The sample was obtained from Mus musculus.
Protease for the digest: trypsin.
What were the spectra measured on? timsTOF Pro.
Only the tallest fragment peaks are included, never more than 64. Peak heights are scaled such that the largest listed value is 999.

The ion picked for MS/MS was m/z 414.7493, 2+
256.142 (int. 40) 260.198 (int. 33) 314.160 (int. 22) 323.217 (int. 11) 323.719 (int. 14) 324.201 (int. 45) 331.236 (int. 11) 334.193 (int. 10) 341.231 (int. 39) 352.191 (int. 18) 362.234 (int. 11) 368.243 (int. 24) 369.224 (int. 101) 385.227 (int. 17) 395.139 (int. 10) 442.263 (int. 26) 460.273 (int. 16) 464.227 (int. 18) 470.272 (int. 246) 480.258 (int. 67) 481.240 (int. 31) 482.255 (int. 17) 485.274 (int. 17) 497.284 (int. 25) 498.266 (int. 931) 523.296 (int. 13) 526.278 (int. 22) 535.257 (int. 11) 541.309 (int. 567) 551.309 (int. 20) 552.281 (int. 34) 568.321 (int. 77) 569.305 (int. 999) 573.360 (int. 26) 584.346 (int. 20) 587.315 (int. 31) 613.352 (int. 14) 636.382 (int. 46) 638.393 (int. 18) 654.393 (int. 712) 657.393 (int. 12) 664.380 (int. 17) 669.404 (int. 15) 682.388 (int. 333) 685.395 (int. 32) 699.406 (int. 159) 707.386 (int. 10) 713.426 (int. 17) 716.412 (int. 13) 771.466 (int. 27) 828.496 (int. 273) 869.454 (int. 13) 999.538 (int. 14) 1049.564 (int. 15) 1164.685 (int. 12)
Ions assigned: 260.198 = y2 +LK | 331.236 = y3 +A | 460.273 = y4 +E | 573.360 = y5 +L | 256.142 = b2 +(+27.99)-AR | 369.224 = b3 +L | 498.266 = b4 +E | 569.305 = b5 +A | 682.388 = b6 +L | 442.263 = y4-H2O | 480.258 = b4-H2O | 481.240 = b4-NH3 | 552.281 = b5-NH3 | 664.380 = b6-H2O | 341.231 = a3 | 470.272 = a4 | 541.309 = a5 | 654.393 = a6 | 828.496 = precursor
Peptide matches:
1. (+27.99)-ARLEALK 0.85
Mods: formylation on the N-terminus
Formula: C36H65N11O11
Precursor mass error: -3.0 ppm
Share of listed intensity explained: 84%
Cleavages seen: 5 of 6
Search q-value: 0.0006
Neutral mass: 827.484 Da
Stretches of unproven order: A1-R2